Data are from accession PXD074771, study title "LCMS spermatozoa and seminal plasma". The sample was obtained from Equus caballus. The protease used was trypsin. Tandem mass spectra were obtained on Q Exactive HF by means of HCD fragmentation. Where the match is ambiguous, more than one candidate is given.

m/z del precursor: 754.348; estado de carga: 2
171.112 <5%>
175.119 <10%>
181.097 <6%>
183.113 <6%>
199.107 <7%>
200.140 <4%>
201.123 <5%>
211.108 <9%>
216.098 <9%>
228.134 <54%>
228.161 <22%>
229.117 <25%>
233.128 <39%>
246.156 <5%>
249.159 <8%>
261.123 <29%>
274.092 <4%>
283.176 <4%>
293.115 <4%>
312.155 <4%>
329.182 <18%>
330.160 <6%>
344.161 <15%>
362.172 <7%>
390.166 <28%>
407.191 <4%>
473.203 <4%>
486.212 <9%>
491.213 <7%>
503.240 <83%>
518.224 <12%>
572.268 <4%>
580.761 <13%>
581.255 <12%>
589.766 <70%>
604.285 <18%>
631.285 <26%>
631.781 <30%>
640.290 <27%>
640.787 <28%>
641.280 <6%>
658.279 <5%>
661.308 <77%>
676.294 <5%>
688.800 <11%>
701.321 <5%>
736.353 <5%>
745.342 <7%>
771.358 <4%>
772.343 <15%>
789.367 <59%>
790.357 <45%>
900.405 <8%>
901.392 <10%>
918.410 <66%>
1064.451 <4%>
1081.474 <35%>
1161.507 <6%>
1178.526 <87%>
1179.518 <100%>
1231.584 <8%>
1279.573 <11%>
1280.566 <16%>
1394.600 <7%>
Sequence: IN[+0.9840]TPYEQGTPC[+57.0215]AR
Assignment confidence: fairly confident, 90%
Molecular formula: C63H98N18O23S
Calculated monoisotopic mass: 1506.6773 Da
Measured neutral mass: 1506.681 Da
Peak annotations: 175.119 -> y1 +R; 246.156 -> y2 +A; 503.240 -> y4 +PC[+57.0215]; 604.285 -> y5 +T; 661.308 -> y6 +G; 789.367 -> y7 +Q; 918.410 -> y8 +E; 1081.474 -> y9 +Y; 1178.526 -> y10 +P; 589.766 -> y10^2; 1279.573 -> y11 +T; 640.290 -> y11^2; 1394.600 -> y12 +N[+0.9840]; 229.117 -> b2 +IN[+0.9840]; 486.212 -> y4-17; 771.358 -> y7-18; 772.343 -> y7-17; 900.405 -> y8-18; 1064.451 -> y9-17; 1161.507 -> y10-17; 580.761 -> y10-18^2; 581.255 -> y10-17^2; 631.285 -> y11-18^2; 631.781 -> y11-17^2; 688.800 -> y12-18^2; 211.108 -> b2-18; 312.155 -> b3-18; 572.268 -> b5-18; 201.123 -> a2; 745.342 -> prec-18^2; 171.112 -> int. TP-28; 181.097 -> int. TP-18; 199.107 -> int. TP; 233.128 -> int. PY-28; 261.123 -> int. PY; 293.115 -> int. YE; 344.161 -> int. TPY-18; 362.172 -> int. TPY; 390.166 -> int. PYE; 491.213 -> int. TPYE; 518.224 -> int. PYEQ; 676.294 -> int. PYEQGT; 640.787 -> y11^2 isotope; 1280.566 -> y11 isotope